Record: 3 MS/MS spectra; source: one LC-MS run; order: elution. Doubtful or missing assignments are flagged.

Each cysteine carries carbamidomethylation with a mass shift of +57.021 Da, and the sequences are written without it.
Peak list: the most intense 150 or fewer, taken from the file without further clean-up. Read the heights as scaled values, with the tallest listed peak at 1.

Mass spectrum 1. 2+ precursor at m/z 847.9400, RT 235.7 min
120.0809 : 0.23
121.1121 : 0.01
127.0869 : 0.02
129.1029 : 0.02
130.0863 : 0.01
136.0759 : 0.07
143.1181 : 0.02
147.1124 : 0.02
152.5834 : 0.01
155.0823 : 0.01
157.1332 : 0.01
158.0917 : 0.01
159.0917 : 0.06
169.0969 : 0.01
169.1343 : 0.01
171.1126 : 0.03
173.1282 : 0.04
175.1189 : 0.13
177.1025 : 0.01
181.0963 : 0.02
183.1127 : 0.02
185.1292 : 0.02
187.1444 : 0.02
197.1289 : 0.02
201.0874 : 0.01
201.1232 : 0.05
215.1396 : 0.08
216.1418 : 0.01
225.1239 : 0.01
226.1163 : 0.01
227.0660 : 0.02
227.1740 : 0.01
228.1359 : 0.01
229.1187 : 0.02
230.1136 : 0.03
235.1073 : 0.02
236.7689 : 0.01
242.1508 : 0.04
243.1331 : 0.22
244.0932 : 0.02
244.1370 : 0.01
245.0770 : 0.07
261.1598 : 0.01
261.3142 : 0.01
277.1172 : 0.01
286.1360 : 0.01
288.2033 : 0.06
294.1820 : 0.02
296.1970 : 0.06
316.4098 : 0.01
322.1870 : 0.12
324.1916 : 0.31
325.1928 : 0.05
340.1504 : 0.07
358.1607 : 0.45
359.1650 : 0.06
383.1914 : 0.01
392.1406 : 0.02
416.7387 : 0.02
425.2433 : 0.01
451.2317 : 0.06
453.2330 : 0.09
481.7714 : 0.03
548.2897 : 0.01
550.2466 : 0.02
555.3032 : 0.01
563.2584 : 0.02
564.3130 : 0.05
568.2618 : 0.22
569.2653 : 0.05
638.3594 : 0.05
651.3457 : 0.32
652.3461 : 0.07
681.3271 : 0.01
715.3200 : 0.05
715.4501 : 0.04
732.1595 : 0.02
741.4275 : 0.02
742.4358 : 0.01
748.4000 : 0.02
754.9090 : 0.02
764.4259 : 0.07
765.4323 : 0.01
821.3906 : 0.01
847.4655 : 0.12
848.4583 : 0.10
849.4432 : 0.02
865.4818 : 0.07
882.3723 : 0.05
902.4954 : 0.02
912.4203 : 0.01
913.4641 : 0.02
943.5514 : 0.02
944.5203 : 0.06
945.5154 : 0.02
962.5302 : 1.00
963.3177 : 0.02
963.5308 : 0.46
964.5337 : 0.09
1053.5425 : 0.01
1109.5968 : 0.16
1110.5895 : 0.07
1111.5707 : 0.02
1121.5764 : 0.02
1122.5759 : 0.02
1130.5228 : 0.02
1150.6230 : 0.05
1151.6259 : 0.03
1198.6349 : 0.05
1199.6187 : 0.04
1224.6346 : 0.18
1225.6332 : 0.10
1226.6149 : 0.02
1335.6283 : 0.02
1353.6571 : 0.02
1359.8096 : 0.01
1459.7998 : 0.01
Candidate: Q(+0.98)VLEDFPTISLEFR
Estimated confidence: strong, 90%
Runners-up: QVLEDFPTISLEFR selected as M+1, very weak, 10%
Modifications: deamidation on Q1
Molecular formula: C78H119N17O25
Calculated mass: 1693.8563 Da
Explained intensity: 74%
Backbone bonds with an ion: 12 of 13
Order not shown by the fragments: Q1-V2
Fragment matches under the best match: 962.5302 [y8], 963.5308 [y8 isotope], 358.1607 [internal LED], 651.3457 [y5], 324.1916 [b3-18], 120.0809 [immonium F], 568.2618 [b5-18], 243.1331 [internal LE], 1224.6346 [y10], 1109.5968 [y9], 175.1189 [y1], 322.1870 [y2], 1225.6332 [y10 isotope], 964.5337 [y8 2nd isotope], 453.2330 [b4-18], 215.1396 [internal TI], 865.4818 [y7], 245.0770 [internal ED], 340.1504 [internal LED-18], 764.4259 [y6], 652.3461 [y5 isotope], 359.1650 [internal LED isotope], 451.2317 [y3], 944.5203 [y8-18], 715.3200 [b6-18], 564.3130 [y4], 325.1928 [b3-18 isotope], 201.1232 [a2], 569.2653 [b5-18 isotope], 481.7714 [y8^2+], 1353.6571 [y11], 229.1187 [b2], 1226.6149 [b11-18], 945.5154 [y8-18 isotope], 197.1289 [internal TI-18], 227.0660 [internal ED-18], 187.1444 [internal TI-28], 277.1172 [internal EF], 555.3032 [y9^2+], 765.4323 [y6 isotope], 244.1370 [internal LE isotope], 225.1239 [internal LE-18], 216.1418 [internal TI isotope], 158.0917 [y1-17]

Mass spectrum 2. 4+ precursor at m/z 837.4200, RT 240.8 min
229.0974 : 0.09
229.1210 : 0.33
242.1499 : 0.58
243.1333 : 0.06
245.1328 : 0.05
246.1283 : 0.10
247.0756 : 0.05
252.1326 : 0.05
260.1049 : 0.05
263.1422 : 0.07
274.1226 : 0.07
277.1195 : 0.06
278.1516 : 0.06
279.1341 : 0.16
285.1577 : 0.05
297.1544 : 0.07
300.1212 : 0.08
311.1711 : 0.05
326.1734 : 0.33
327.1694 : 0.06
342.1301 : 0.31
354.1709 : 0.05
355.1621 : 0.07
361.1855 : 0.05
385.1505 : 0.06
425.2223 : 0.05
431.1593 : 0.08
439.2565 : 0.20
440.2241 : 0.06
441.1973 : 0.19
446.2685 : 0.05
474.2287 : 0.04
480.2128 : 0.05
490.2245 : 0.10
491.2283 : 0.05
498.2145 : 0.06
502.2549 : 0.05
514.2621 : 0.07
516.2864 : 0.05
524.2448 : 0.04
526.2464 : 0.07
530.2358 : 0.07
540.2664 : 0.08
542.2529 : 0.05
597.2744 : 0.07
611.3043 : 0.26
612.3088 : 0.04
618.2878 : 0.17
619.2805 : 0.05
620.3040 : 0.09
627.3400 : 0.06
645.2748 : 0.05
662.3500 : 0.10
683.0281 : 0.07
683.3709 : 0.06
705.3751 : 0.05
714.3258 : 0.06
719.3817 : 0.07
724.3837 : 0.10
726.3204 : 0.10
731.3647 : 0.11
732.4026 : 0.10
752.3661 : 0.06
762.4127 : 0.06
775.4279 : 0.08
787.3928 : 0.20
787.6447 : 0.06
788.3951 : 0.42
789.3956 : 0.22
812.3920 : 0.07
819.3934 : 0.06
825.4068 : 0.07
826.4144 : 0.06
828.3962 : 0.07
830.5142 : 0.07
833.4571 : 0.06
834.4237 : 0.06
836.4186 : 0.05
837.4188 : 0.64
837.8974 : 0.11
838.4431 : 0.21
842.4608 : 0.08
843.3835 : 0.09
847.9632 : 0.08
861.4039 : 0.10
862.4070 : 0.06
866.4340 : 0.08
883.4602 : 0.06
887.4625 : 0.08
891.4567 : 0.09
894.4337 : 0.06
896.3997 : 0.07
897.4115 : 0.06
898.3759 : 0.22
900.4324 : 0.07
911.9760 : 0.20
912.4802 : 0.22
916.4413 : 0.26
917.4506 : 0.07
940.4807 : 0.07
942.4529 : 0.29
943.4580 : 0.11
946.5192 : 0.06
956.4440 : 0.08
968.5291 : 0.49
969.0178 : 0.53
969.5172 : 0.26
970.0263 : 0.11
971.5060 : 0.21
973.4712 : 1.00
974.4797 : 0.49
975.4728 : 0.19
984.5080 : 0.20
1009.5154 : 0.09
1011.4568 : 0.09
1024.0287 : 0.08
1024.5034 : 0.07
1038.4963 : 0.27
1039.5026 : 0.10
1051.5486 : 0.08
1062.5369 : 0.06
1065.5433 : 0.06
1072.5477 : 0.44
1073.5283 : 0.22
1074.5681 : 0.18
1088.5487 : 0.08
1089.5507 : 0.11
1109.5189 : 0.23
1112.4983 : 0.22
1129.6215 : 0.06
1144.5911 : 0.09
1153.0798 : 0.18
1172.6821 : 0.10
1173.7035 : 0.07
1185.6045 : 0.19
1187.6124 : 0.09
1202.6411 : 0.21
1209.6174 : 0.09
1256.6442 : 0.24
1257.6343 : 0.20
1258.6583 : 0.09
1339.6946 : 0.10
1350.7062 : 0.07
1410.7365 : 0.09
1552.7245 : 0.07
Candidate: VEPIPWNQAEGDLTPDEVVALVGQGLQEGER selected as M+1
Estimated confidence: moderate, 70%
Runners-up: VEPIPWN(+0.98)QAEGDLTPDEVVALVGQGLQEGER, very weak, 10%; VEPIPWNQ(+0.98)AEGDLTPDEVVALVGQGLQEGER, very weak, 10%
Fragment matches under the best match: 973.4712 [y9], 974.4797 [y9 isotope], 1072.5477 [y10], 788.3951 [y7], 326.1734 [b3], 229.1210 [b2], 342.1301 [internal PDE], 916.4413 [y8], 611.3043 [internal PDEVVA], 1256.6442 [y12], 789.3956 [y7 isotope], 439.2565 [b4], 1185.6045 [y11], 441.1973 [internal PDEV], 618.2878 [y5], 731.3647 [y6], 490.2245 [y4], 726.3204 [internal PWNQAE], 540.2664 [internal PDEVV], 956.4440 [y9-17], 917.4506 [y8 isotope], 940.4807 [y18-17^2+], 719.3817 [y14-17^2+], 819.3934 [b7-17], 361.1855 [y3], 491.2283 [y4 isotope], 285.1577 [internal VGQ], 612.3088 [internal PDEVVA isotope]

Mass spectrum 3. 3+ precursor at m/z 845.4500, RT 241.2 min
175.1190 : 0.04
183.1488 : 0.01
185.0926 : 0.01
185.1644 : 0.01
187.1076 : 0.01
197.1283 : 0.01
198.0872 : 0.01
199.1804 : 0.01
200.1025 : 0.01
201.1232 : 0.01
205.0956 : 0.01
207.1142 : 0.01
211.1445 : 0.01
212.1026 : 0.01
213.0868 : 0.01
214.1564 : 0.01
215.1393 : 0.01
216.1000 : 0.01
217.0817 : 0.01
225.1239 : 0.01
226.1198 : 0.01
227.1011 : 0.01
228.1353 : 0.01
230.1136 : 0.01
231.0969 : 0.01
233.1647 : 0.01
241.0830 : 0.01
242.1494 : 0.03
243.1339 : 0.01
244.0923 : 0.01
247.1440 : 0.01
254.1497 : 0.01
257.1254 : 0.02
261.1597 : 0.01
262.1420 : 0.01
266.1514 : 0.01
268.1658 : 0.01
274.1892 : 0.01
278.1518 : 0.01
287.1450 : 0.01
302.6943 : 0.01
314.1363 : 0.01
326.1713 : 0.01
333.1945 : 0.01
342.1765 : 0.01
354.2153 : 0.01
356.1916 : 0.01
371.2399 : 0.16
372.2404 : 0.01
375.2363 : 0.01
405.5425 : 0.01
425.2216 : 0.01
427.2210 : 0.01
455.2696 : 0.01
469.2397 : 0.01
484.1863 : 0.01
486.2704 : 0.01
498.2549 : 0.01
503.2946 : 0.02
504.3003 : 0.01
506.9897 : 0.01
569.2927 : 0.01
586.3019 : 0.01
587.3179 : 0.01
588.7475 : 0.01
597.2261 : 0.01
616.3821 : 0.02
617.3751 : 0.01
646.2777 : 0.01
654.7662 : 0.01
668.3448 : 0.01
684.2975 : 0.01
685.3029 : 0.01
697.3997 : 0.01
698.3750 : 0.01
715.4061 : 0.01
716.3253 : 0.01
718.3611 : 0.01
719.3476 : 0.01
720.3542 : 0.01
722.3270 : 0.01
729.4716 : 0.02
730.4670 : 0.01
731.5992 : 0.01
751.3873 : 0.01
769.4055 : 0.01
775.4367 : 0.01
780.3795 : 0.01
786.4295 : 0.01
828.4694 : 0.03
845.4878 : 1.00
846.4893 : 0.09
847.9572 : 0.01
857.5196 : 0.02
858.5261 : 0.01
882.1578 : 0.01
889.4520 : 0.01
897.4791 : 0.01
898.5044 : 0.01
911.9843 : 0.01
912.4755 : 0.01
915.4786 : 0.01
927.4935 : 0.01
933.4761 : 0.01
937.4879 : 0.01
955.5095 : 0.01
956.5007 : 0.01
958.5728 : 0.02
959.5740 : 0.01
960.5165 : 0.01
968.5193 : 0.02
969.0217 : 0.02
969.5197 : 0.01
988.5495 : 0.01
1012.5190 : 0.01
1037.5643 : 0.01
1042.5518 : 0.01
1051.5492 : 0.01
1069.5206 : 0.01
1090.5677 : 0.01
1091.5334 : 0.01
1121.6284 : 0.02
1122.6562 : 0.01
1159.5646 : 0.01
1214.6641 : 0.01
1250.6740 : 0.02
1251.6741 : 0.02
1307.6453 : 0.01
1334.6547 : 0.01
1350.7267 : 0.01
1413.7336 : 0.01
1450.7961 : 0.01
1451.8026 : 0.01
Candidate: SPEIAASLWQSLEYTQILQTVR selected as M+1
Estimated confidence: strong, 90%
Modifications: none
Molecular formula: C114H181N29O36
Calculated mass: 2532.3224 Da
Explained intensity: 16%
Backbone bonds with an ion: 17 of 21
Order not shown by the fragments: S1-P2, S7-L8, W9-Q10, S11-L12
Fragment matches: 175.1190 [y1], 503.2946 [y4], 616.3821 [y5], 958.5728 [y8], 1250.6740 [y10], 729.4716 [y6], 1121.6284 [y9], 1251.6741 [y10 isotope], 857.5196 [y7], 751.3873 [b8-18], 375.2363 [y3], 769.4055 [b8], 959.5740 [y8 isotope], 1450.7961 [y12], 314.1363 [b3], 569.2927 [b6], 230.1136 [internal AAS], 1214.6641 [y21-18^2+], 274.1892 [y2], 858.5261 [y7 isotope], 498.2549 [b5], 185.0926 [b2], 427.2210 [b4], 486.2704 [y4-17], 1451.8026 [y12 isotope], 504.3003 [y4 isotope], 937.4879 [b9-18], 212.1026 [internal AAS-18]

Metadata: This sample is of Homo sapiens origin. Experimental condition: strain: OVISE; material: cultured cells; genotype: ARID1A mutant with tet-inducible wild-type ARID1A; treatment: doxycycline (ARID1A induction); dose: 1 µg/ml; time: 96 h; medium: RPMI 1640 with 10% fetal calf serum. The sample was digested using trypsin. Acquired with HCD fragmentation.